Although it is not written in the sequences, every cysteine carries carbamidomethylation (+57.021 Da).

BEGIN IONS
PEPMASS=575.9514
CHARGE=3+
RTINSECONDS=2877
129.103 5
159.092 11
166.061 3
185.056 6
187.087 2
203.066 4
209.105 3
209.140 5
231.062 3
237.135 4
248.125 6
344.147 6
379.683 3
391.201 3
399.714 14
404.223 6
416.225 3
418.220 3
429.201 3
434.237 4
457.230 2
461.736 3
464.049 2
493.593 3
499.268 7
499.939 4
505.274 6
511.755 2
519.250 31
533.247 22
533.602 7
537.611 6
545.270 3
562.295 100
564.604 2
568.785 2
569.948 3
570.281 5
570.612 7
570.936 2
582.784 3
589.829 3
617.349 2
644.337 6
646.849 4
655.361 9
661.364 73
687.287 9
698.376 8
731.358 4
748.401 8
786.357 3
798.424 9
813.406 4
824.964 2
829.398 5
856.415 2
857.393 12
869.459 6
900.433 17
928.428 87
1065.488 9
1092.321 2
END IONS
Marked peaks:
y2	248.125
y3	404.223
y4	505.274
y5	562.295
y6	661.364
y7	798.424
y7++	399.714
y8	869.459
y12++	655.361
y13++	748.401
y13+++	499.268
y14+++	537.611
b2	231.062
b5	687.287
b5++	344.147
b6	786.357
b7	857.393
b7++	429.201
b8	928.428
b9	1065.488
b9++	533.247
b10++	582.784
y5-NH3	545.270
y6-NH3	644.337
y7-NH3++	391.201
y11-NH3++	589.829
y12-NH3++	646.849
b13-NH3++	731.358
a2	203.066
a7	829.398
a8	900.433
p-H2O+++	569.948
p-NH3+++	570.281
internal AH	209.105
internal HV-CO	209.140
internal HV	237.135
internal GTRT	416.225
internal WNR	457.230
imm. W	159.092
p-NH3+++ iso1	570.612
Top candidate: DDWNRVAAHVGTRTQ
Probability: 99%
PTMs: none; Molecular formula: C72H112N26O24; Mass error: -1.1 ppm; Share of listed intensity explained: 83%; Bonds covered: 12 of 14

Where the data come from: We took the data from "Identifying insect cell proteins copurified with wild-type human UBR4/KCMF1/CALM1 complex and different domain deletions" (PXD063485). Organism(s): Trichoplusia ni. Sample details: strain: High Five cells; material: purified recombinant human UBR4/KCMF1/CALM1 complex with copurified insect proteins; extract: HisTrap affinity and size-exclusion purification. The proteins underwent Asp-N digestion. The mass spectrometer used was Orbitrap Exploris 480, with HCD as the fragmentation method.